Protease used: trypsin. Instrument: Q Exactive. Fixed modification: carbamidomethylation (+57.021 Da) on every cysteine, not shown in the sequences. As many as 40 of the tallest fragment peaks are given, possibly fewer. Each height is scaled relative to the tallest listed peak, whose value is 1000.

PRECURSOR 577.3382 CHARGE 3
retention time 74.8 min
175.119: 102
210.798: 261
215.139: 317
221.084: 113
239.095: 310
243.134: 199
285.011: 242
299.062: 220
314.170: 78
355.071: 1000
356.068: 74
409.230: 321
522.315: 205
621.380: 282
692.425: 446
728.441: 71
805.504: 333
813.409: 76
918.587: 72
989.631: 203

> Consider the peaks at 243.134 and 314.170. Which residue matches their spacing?
A difference of 71.036 is observed; it matches alanine (A), residue mass 71.037.

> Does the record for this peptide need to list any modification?
No, none.

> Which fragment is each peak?
175.119 y1 +R
409.230 y3 +PH
522.315 y4 +L
621.380 y5 +V
692.425 y6 +A
805.504 y7 +L
918.587 y8 +L
989.631 y9 +A
243.134 b2 +LE
314.170 b3 +A
215.139 a2

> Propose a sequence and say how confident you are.
LEAADIQALLAVLPHR (0.99)

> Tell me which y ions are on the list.
y1, y3, y4, y5, y6, y7, y8 and y9.

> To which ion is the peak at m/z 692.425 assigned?
It is y6 at m/z 692.425: the last 6 residues (AVLPHR), charge 1+.